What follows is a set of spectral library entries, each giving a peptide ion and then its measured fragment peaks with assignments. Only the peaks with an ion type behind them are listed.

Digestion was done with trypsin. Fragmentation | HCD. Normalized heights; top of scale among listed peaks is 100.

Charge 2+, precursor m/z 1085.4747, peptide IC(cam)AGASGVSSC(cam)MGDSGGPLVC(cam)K
274.122	34	b2
289.097	15	int C(cam)AG
307.144	62	y2
345.160	17	b3
360.135	39	int C(cam)AGA
406.211	20	y3
445.222	18	a5
473.214	10	b5
599.256	9	b7-H2O
616.347	25	y5
673.369	19	y6
716.339	14	b8
730.399	19	y7
817.424	45	y8
932.441	10	y9
989.476	41	y10
1120.512	29	y11
1280.549	24	y12
1367.586	37	y13
1454.610	100	y14
1553.665	12	y15
1610.696	36	y16
1697.730	36	y17
Reliability: 99%